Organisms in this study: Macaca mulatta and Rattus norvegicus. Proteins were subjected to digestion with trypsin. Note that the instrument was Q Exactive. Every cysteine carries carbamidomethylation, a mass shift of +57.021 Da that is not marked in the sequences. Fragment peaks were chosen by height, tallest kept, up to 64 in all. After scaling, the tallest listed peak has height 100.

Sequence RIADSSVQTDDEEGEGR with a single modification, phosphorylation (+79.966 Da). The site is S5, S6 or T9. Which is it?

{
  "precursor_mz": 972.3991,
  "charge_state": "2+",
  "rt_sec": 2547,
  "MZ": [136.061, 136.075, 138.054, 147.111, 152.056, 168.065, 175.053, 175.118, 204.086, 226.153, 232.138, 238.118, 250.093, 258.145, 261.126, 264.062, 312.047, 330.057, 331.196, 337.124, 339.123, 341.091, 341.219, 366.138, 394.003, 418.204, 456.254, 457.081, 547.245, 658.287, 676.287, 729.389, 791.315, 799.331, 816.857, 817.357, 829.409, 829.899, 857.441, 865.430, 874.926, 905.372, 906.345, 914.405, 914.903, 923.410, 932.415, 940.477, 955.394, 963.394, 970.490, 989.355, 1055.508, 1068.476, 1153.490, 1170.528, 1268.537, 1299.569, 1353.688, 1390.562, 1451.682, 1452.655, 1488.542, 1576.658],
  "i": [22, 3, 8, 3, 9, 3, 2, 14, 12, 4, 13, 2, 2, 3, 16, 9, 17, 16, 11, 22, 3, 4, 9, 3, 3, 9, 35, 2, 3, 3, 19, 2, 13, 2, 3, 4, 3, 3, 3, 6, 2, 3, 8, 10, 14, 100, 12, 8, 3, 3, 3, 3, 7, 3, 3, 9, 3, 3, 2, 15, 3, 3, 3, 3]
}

The position is T9, as in RIADSSVQT[Phospho]DDEEGEGR. The ions b7 at 729.389 and b8 at 857.441 fit T9 and not S6. The signal assigned to b7 at 729.389 and b8 at 857.441 is compatible with T9 and not with S5.

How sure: 98%
Assignments:
y1	175.118
y2	232.138
y4	418.204
b4	456.254
y5	547.245
y6-H2O	658.287
y6	676.287
b7	729.389
y7	791.315
b8	857.441
y8	906.345
parent-H3PO4++	923.410
b9-H3PO4	940.477
parent-H2O++	963.394
b10-H3PO4	1055.508
b10	1153.490
b11-H3PO4	1170.528
b12-H3PO4	1299.569
y13-H3PO4	1390.562
y13	1488.542